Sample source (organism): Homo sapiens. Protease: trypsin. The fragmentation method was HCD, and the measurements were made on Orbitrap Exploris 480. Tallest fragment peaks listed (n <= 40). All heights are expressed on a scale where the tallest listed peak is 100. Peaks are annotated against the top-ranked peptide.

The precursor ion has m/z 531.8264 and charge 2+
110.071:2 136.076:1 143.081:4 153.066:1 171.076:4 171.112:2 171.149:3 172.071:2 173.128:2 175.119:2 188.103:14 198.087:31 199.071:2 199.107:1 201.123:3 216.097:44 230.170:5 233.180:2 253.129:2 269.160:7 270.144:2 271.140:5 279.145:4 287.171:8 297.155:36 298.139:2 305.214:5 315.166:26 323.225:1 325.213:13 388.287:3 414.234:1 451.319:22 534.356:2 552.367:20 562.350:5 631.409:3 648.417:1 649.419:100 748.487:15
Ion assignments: 649.42 [y3], 216.10 [b2], 297.16 [b3-H2O], 198.09 [b2-H2O], 315.17 [b3], 451.32 [y1], 552.37 [y2], 748.49 [y4], 188.10 [a2], 287.17 [a3], 305.21 [whole tag], 631.41 [y3-H2O], 201.12 [int. TV], 171.11 [int. PT-CO], 298.14 [b3-NH3], 534.36 [y2-H2O], 173.13 [int. TV-CO], 199.07 [b2-NH3], 199.11 [int. PT], 414.23 [b4]
Suggested sequence: NTVVPTK(+304.21) [confident, 99%]
Elemental formula: C41[13C]7H84N10[15N]2O14 | Calculated monoisotopic mass: 1061.6405 Da | Explained intensity: 83% | Cleavages seen: 5 of 6 | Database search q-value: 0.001 | Protein's organism: Homo sapiens | Precursor neutral mass: 1061.638 Da | Order not shown by the fragments: N1-T2